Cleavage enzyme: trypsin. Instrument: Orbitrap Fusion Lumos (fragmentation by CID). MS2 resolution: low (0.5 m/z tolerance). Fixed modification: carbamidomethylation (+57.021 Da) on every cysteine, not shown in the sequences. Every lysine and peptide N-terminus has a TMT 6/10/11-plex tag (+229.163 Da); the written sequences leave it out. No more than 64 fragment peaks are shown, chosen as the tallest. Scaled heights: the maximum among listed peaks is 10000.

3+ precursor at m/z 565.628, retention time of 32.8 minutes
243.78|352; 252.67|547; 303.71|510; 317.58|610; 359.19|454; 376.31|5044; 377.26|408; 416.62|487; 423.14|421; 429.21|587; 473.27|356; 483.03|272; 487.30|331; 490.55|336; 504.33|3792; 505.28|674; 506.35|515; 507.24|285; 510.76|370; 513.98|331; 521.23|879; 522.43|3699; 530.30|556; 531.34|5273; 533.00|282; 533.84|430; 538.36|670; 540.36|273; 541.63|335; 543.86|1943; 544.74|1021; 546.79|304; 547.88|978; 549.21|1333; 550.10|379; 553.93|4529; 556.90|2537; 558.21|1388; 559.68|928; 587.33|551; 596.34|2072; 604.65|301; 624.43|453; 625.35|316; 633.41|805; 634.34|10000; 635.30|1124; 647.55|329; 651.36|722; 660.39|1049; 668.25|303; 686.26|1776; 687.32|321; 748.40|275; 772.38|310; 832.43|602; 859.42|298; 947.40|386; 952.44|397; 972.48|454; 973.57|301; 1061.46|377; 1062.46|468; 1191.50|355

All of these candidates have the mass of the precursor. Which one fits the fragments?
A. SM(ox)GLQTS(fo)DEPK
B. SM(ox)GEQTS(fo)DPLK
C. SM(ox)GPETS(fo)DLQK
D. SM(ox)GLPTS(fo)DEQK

Candidate D, SM(ox)GLPTS(fo)DEQK. How many b and y ions match? 11 for A, 4 for B, 7 for C and 16 for D.

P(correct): 90%
Interpreted peaks: y2²⁺ at 252.67, y1 at 376.31, y1 13C at 377.26, y2-NH3 at 487.30, y2 at 504.33, y2 13C at 505.28, b3 at 521.23, y7-H2O²⁺ at 522.43, y7²⁺ at 531.34, p-H2O³⁺ at 559.68, b9²⁺ at 596.34, y3 at 633.41, b4 at 634.34, b4 13C at 635.30, b10²⁺ at 660.39, y4 at 748.40, b6 at 832.43, y7 at 1061.46, b8 at 1062.46, b9 at 1191.50